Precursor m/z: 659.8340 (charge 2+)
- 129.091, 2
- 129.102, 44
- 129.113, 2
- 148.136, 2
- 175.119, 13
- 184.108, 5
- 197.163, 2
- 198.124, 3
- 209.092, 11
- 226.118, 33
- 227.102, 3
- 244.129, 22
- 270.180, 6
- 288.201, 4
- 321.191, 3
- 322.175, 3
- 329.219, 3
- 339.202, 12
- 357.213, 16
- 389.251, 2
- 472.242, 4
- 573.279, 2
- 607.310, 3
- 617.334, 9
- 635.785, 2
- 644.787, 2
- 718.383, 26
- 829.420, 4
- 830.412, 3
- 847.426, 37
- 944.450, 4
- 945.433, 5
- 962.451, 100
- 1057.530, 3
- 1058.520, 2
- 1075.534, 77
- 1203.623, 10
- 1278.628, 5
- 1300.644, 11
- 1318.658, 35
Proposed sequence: DKLDETNNTLR
Conf.: 99%
Chemical formula: C53H91N17O22; Monoisotopic mass: 1317.6525 Da; Explained intensity: 79%; Neutral mass: 1317.653 Da; Residues the ladder does not order: none
Fragment ions:
- Imm-R, 129.113
- y1, 175.119
- b2-18, 226.118
- b2-17, 227.102
- b2, 244.129
- y2, 288.201
- a3, 329.219
- b3-18, 339.202
- b3, 357.213
- y3, 389.251
- b4, 472.242
- y5, 617.334
- y6, 718.383
- y7-18, 829.420
- y7, 847.426
- y8-18, 944.450
- y8-17, 945.433
- y8, 962.451
- y9-18, 1057.530
- y9-17, 1058.520
- y9, 1075.534
- y10, 1203.623
- precursor, 1318.658

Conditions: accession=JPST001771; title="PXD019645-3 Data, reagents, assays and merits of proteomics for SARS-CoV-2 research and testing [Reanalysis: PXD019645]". Experimental condition: material: cells. The peptides result from digestion with trypsin. Note that the instrument was Orbitrap Fusion Lumos.